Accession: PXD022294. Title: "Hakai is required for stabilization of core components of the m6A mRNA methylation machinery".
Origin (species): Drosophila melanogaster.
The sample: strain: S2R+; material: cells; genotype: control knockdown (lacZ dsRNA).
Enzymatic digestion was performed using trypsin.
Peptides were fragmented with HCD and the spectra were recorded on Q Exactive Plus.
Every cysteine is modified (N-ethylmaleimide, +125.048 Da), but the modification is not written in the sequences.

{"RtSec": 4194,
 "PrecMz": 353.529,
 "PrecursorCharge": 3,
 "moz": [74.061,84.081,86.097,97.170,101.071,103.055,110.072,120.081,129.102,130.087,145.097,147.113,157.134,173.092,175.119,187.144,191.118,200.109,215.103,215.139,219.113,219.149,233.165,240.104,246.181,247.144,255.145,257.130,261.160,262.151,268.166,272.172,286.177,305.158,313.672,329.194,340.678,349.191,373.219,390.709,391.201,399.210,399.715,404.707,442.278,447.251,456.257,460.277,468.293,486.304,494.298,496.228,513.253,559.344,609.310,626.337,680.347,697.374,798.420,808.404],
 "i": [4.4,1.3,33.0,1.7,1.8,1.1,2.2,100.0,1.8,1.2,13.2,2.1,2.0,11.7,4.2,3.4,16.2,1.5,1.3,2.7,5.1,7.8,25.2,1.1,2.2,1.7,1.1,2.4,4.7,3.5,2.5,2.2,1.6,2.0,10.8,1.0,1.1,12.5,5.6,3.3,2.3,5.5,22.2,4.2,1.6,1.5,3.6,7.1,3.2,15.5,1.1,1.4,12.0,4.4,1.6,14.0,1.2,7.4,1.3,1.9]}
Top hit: FLTALNHSR
Probability correct: 0.99
Other candidates: nothing close
Elemental formula: C47H75N15O13
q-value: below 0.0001
Source protein: 2-oxoglutarate dehydrogenase, mitochondrial (Ogdh1, A8JNU6)
Order taken from the database: none
Annotated peaks: 74.061 (immonium T), 86.097 (immonium L/I), 110.072 (immonium H), 120.081 (immonium F), 145.097 (int. TA-CO), 173.092 (int. TA), 175.119 (y1), 187.144 (int. LT-CO), 200.109 (y3 2+), 215.139 (int. LT), 233.165 (a2), 257.130 (y4 2+), 261.160 (b2), 262.151 (y2), 268.166 (int. LTA-H2O), 286.177 (int. LTA), 305.158 (y5-NH3 2+), 313.672 (y5 2+), 340.678 (y6-NH3 2+), 349.191 (y6 2+), 390.709 (b7-NH3 2+), 391.201 (y7-NH3 2+), 399.210 (y3), 399.715 (y7 2+), 447.251 (y8-H2O 2+), 456.257 (y8 2+), 496.228 (y4-NH3), 513.253 (y4), 609.310 (y5-NH3), 626.337 (y5), 680.347 (y6-NH3), 697.374 (y6), 798.420 (y7)